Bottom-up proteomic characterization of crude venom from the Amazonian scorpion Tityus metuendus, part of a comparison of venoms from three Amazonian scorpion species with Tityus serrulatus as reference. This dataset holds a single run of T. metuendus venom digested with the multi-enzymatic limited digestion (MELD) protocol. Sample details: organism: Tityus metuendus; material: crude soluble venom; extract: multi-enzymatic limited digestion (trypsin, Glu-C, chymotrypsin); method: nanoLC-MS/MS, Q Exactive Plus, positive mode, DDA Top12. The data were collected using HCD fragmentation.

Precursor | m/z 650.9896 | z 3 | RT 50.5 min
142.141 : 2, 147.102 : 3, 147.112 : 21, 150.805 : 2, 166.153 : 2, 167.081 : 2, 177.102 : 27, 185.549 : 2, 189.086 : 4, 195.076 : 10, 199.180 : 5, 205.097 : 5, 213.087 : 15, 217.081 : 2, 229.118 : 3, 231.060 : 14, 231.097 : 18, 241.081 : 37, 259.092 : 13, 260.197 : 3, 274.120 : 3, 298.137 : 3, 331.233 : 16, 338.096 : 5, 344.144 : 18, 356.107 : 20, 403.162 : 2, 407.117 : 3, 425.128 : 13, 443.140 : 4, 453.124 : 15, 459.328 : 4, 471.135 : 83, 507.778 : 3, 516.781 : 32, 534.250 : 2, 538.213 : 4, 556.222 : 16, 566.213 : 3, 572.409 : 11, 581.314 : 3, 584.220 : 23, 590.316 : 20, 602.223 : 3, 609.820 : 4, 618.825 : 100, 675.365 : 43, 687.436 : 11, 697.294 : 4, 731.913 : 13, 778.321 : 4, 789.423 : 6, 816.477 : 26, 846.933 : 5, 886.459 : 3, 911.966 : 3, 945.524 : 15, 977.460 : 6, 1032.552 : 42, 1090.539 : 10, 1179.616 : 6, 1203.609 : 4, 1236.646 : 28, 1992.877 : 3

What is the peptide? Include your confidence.
  EEDDLLGFSEEDLKAIK, 0.99

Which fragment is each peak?
147.112  y1+
177.102  int(GF-CO)
189.086  int(SE-CO)
205.097  int(GF)
217.081  int(SE)
229.118  int(DL)
231.060  int(DD)
231.097  a2+
241.081  b2-H2O+
259.092  b2+
260.197  y2+
331.233  y3+
344.144  int(DDL)
356.107  b3-H2O+
459.328  y4+
471.135  b4-H2O+
507.778  y9-H2O++
516.781  y9++
572.409  y5+
581.314  y10-H2O++
584.220  b5-H2O+
590.316  y10++
602.223  b5+
609.820  y11-H2O++
618.825  y11++
675.365  y12++
687.436  y6+
697.294  b6-H2O+
731.913  y13++
789.423  y14++
816.477  y7+
846.933  y15++
945.524  y8+
1032.552  y9+
1179.616  y10+
1236.646  y11+

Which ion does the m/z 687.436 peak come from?
m/z 687.436 = y6+; the last 6 residues (DLKAIK), charge 1+.

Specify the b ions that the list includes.
b2 and b5.

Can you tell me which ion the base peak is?
For m/z 618.825, the assignment is y11++: the last 11 residues (GFSEEDLKAIK), charge 2+.

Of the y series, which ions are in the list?
y1, y2, y3, y4, y5, y6, y7, y8, y9, y10, y11, y12, y13, y14 and y15.